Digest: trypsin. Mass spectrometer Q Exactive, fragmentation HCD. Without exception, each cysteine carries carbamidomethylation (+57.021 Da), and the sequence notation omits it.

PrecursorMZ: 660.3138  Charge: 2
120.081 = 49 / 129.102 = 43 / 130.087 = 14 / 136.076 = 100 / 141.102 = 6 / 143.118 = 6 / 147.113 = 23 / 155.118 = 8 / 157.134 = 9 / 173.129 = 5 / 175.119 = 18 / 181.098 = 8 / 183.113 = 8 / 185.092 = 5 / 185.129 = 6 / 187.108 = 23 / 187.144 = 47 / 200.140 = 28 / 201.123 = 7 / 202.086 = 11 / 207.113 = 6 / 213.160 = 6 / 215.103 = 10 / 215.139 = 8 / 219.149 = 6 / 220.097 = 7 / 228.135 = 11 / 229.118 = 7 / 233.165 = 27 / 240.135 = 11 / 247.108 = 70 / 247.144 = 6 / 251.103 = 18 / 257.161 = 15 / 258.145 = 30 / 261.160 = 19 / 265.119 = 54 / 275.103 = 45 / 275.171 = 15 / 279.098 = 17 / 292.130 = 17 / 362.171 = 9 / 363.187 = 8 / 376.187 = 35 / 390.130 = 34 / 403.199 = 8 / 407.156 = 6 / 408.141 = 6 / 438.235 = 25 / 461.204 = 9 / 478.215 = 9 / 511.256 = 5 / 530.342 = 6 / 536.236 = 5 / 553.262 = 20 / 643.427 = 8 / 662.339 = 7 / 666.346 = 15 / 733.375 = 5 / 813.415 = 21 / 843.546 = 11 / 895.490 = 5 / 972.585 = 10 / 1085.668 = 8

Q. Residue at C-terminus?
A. Lysine (K).

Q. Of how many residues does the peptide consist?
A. 10 residues long.

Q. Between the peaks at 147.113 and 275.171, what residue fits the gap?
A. Spacing 128.058 -> glutamine (Q), residue mass 128.059.

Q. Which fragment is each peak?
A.
  147.113 y1 +K
  275.171 y2 +Q
  438.235 y3 +Y
  553.262 y4 +D
  666.346 y5 +L
  813.415 y6 +F
  408.141 b3 +EYD
  129.102 y1-H2O
  130.087 y1-NH3
  257.161 y2-H2O
  258.145 y2-NH3
  536.236 y4-NH3
  275.103 b2-H2O
  390.130 b3-H2O
  265.119 a2
  187.108 int(DV-CO)
  201.123 int(LD-CO)
  215.103 int(DV)
  219.149 int(VF-CO)
  229.118 int(LD)
  233.165 int(FL-CO)
  247.144 int(VF)
  251.103 int(YD-CO)
  261.160 int(FL)
  279.098 int(YD)
  292.130 int(YQ)
  362.171 int(DVF)
  376.187 int(FLD)
  407.156 int(DYQ)
  120.081 imm F
  136.076 imm Y

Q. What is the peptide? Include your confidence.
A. EYDVFLDYQK (99%)

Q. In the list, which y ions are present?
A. y1, y2, y3, y4, y5 and y6.